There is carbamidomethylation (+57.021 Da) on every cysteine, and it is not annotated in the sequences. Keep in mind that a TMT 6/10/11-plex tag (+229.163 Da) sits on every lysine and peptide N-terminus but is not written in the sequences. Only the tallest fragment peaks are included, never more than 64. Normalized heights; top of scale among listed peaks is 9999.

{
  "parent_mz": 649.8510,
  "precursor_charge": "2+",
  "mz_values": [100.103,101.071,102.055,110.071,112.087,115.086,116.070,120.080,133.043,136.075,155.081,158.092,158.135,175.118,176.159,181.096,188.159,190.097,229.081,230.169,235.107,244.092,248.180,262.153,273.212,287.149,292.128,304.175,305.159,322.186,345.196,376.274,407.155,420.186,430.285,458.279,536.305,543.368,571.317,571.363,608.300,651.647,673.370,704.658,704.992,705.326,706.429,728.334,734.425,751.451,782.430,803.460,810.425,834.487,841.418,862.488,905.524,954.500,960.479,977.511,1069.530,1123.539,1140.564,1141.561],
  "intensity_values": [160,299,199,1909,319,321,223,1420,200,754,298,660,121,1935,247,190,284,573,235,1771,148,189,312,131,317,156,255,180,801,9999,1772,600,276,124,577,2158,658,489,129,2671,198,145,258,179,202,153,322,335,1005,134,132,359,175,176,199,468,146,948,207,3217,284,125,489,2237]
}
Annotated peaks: y1+ +R (175.118); y2+ +F (322.186); y5+ +YQD (728.334); y6+ +I (841.418); y7+ +L (954.500); b1+ +D (345.196); b2+ +L (458.279); b3+ +I (571.363); b4+ +Y (734.425); b5+ +Q (862.488); b6+ +D (977.511); y1-NH3+ (158.092); y2-H2O+ (304.175); y2-NH3+ (305.159); y3-NH3+ (420.186); b6-NH3+ (960.479); a2+ (430.285); a3+ (543.368); a4+ (706.429); a5+ (834.487); internal-QD (244.092); internal-YQ (292.128); internal-YQD (407.155); Imm-Q (101.071); Imm-R-NH3 (112.087); Imm-F (120.080); Imm-Y (136.075); intact tag (230.169)
Shortlist:
1. DLIYQDFR (99%)
Modifications: only the fixed ones; Theoretical neutral mass: 1297.6869 Da; Share of listed intensity explained: 73%; Backbone bonds with an ion: 7 of 7; Source protein: uS12 prolyl 3-hydroxylase (NEMVEDRAFT_v1g162587, A7RTS5); Protein's organism: Nematostella vectensis; Measured neutral mass: 1297.687 Da; Order not shown by the fragments: none

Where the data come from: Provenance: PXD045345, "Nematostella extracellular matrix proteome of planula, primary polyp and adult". Biological source: Nematostella vectensis. Experimental condition: material: decellularized mesoglea (extracellular matrix). Proteolysis: trypsin. The data come from Q Exactive.